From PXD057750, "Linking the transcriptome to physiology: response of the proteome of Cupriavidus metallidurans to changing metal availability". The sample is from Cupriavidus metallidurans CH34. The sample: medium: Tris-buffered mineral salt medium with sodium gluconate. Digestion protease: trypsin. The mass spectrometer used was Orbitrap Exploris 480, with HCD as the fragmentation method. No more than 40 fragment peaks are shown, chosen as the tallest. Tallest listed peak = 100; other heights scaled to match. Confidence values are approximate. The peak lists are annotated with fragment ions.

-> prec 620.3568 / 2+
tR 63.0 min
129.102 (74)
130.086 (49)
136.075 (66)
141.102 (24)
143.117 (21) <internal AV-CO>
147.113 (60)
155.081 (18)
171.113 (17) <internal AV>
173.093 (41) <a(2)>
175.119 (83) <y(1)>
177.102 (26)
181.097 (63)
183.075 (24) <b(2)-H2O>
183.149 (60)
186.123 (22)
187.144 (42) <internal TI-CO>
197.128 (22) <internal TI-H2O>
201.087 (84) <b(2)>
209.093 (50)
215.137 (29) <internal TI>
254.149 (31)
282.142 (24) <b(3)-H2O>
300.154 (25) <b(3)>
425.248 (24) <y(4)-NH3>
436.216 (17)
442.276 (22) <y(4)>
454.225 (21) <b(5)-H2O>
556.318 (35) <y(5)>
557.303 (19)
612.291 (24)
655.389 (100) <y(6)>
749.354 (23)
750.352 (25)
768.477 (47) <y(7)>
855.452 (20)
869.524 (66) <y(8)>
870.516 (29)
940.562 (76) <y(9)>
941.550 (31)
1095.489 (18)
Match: EAVATIVNPAVR
Posterior probability: 0.99
Modifications: none
Chemical formula: C54H94N16O17
Theoretical neutral mass: 1238.6983 Da
Share of listed intensity explained: 52%
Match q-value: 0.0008
Protein match: N-acetyl-gamma-glutamyl-phosphate reductase (argC1, Q1LMH9)
Position in protein: 66-77
Precursor neutral mass: 1238.699 Da